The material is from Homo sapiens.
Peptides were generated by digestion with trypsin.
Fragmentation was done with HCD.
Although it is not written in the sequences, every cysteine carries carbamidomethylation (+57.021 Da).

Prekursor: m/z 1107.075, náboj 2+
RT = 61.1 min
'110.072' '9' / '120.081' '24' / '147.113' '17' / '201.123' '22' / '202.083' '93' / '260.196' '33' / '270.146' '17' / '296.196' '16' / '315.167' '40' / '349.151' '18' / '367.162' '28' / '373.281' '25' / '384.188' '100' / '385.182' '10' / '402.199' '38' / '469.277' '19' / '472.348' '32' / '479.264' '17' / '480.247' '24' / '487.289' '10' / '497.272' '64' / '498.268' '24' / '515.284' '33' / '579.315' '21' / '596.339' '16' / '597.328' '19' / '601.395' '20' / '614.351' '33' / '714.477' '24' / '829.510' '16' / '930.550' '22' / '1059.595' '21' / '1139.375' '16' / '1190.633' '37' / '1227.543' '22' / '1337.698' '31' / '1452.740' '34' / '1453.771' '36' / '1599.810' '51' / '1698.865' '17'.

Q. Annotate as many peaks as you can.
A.
147.113 y(1) +K
260.196 y(2) +I
373.281 y(3) +I
472.348 y(4) +V
601.395 y(5) +E
714.477 y(6) +L
829.510 y(7) +D
930.550 y(8) +T
1059.595 y(9) +E
1190.633 y(10) +M
1337.698 y(11) +F
1452.740 y(12) +D
1599.810 y(13) +F
1698.865 y(14) +V
202.083 b(2) +SN
315.167 b(3) +I
402.199 b(4) +S
515.284 b(5) +L
614.351 b(6) +V
384.188 b(4)-H2O
497.272 b(5)-H2O
596.339 b(6)-H2O
597.328 b(6)-NH3
487.289 a(5)
201.123 IS internal
120.081 immonium F

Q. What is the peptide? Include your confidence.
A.
- SNISLVFDFMETDLEVIIK - 0.99